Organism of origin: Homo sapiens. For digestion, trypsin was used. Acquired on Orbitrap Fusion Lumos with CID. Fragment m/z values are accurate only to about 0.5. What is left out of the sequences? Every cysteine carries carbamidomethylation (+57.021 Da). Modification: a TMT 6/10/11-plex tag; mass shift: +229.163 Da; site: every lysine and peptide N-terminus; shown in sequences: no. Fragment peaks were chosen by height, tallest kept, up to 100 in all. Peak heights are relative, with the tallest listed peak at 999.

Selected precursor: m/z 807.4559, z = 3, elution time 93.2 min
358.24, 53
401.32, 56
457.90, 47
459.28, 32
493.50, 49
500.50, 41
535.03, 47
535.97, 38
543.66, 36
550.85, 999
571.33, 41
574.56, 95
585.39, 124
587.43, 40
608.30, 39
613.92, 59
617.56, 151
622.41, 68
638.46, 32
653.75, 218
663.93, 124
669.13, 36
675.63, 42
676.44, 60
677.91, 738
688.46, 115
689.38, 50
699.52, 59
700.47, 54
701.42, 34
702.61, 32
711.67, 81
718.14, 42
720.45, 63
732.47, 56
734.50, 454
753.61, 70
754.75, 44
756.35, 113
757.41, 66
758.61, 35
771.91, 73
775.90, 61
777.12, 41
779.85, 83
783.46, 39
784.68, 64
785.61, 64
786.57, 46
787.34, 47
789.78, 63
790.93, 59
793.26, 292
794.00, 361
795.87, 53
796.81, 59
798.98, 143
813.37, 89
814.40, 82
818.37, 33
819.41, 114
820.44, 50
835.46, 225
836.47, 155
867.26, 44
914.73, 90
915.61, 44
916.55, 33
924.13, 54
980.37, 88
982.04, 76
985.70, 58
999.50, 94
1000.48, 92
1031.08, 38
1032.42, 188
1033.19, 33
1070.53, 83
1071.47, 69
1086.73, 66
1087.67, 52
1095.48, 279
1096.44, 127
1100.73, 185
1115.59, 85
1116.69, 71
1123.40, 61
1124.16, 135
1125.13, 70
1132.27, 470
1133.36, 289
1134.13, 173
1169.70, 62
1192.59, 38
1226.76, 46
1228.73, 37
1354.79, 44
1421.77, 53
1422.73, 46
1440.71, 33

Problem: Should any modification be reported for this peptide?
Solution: Modifications to report: none.

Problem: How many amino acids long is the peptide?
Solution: Residue count: 17.

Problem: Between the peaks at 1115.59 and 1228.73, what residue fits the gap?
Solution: Between the peaks lies a gap of 113.14, matching leucine or isoleucine (L/I), for which the residue mass is 113.08.

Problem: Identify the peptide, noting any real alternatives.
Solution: {"QTTQINAELKPYITEGR": 0.99}

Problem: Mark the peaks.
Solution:
  835.46 y7
  1192.59 y8
  653.75 y9^2
  718.14 y10^2
  753.61 y11^2
  1032.42 y16^2
  358.24 b1
  459.28 b2
  688.46 b4
  1115.59 b8
  1228.73 b9
  980.37 b13^2
  1095.48 b15^2
  783.46 b5-18
  914.73 b12-18^2
  689.38 b4+i
  836.47 y7+i
  1116.69 b8+i